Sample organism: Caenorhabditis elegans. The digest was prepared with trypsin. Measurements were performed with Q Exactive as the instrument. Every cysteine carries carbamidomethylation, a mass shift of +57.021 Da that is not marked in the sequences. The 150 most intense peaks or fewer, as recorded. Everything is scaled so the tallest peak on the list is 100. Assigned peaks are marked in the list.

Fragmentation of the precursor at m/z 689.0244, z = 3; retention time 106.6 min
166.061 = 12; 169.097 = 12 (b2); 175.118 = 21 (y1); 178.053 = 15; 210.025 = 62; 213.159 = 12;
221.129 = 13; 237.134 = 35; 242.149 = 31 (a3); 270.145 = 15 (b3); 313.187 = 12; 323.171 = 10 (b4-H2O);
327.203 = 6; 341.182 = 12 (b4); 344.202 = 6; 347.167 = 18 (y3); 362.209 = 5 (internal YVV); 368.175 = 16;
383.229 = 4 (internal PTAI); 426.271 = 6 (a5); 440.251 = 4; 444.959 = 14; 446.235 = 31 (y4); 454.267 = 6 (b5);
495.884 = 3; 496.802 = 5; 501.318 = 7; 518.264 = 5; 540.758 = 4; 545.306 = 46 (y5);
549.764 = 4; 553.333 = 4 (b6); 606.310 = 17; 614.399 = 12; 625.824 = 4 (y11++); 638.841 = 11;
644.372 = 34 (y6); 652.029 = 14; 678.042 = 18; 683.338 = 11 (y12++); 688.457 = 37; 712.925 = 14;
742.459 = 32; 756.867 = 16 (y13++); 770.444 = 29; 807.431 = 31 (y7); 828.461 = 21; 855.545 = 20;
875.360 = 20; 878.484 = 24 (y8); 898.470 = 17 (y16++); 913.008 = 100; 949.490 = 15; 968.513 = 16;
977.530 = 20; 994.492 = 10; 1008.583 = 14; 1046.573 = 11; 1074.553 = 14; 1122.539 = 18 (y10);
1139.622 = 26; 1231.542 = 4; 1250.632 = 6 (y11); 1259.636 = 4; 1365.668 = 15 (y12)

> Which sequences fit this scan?
APTAIVFDKEDAYVVVGDR
Reliability: 0.99
Close rivals: n/a
Apparently also in the isolation window: IQAVDDRYIHLQLVNIR [z=3] - b3 313.187, y4 501.318, y5 614.399, y6 742.459, y7 855.545, b9 1074.553